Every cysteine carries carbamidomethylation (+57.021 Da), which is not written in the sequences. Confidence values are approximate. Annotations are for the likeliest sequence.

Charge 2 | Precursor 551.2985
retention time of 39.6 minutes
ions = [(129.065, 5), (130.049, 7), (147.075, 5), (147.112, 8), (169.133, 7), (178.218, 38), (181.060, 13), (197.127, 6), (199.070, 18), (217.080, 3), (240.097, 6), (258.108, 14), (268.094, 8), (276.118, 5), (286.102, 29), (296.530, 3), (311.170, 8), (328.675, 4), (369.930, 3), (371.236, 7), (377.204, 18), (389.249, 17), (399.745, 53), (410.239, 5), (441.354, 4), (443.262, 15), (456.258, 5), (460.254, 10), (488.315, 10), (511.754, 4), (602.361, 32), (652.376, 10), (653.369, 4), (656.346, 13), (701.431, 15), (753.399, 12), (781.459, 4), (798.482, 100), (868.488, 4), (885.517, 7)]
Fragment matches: 147.11 = y1 +K | 389.25 = y2 +K[+114.0429] | 488.32 = y3 +V | 602.36 = y4 +N | 701.43 = y5 +V | 798.48 = y6 +P | 399.75 = y6++ | 885.52 = y7 +S | 443.26 = y7++ | 130.05 = b1 +[+42.0106]-S | 217.08 = b2 +S | 781.46 = y6-NH3 | 868.49 = y7-NH3 | 199.07 = b2-H2O | 286.10 = b3-H2O | 276.12 = a3 | 169.13 = PV-CO internal | 197.13 = PV internal | 311.17 = PVN internal | 410.24 = PVNV internal | 456.26 = NVK[+114.0429] internal | 652.38 = PVNVK[+114.0429] internal
Best candidate: [+42.0106]-SSSPVNVK[+114.0429]K
Confidence in the match: probable
Also possible: none close
Chemical formula: C46H80N14O17
Intensity explained: 68%
Cleavages seen: 8 of 8
Protein: Heterogeneous nuclear ribonucleoprotein U (HNRNPU, Q00839)
Taxon: Homo sapiens
Observed mass: 1100.582 Da
Residues the ladder does not order: none

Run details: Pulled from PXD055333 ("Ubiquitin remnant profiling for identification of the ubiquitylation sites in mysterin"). Taxon: Homo sapiens. Recorded for this sample: strain: HEK293T; material: cells; genotype: mysterin ATPase mutant (K2426A/K2775A) overexpression; extract: K-ε-GG ubiquitin remnant peptide enrichment. The protein sample was treated with trypsin for digestion. Instrument and fragmentation method: Orbitrap Fusion Lumos, HCD.